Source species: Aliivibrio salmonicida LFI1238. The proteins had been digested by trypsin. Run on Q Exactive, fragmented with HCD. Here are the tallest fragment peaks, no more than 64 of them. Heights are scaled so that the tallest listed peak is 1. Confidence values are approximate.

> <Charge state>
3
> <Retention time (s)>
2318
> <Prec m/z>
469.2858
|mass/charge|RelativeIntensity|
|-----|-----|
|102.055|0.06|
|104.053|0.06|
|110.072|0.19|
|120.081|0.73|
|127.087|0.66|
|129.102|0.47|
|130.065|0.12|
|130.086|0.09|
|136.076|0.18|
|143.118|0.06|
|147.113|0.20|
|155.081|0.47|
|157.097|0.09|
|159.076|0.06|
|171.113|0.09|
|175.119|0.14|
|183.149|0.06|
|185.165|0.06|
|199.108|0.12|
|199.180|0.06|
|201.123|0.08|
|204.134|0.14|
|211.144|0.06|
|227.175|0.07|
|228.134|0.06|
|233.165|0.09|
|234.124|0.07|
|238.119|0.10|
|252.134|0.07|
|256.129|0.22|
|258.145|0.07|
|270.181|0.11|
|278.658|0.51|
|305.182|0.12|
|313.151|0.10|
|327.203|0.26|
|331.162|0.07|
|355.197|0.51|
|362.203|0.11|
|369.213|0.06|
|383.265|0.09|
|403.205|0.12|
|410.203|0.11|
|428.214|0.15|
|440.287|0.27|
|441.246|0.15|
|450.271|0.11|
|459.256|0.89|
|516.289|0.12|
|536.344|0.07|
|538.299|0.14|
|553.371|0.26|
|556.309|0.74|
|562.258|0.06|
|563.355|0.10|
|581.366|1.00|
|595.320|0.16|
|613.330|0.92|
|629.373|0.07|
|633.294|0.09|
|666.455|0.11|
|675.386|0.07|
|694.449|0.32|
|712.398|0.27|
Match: IPTGVLLVGPPGTGK [99%]
Modifications: none
Marked peaks:
581.366	b6
613.330	y7
459.256	y5
556.309	y6
127.087	internal-GP-CO
355.197	internal-PTGV
278.658	y6(2+)
155.081	internal-GP
129.102	y1-H2O
694.449	b7
712.398	y8
553.371	a6
256.129	internal-PTG
147.113	y1
595.320	y7-H2O
441.246	y5-H2O
204.134	y2
538.299	y6-H2O
305.182	y3
199.108	internal-PT
362.203	y4
450.271	b5-H2O
410.203	internal-PPGTG
666.455	a7
270.181	internal-GVL
238.119	internal-PTG-H2O
563.355	b6-H2O
313.151	internal-PGTG
130.086	y1-NH3
171.113	internal-PT-CO
157.097	internal-GV
383.265	internal-GVLL
258.145	internal-TGV
252.134	internal-GPP
227.175	internal-LL
159.076	internal-TG
199.180	internal-LL-CO
183.149	a2
369.213	b4
211.144	b2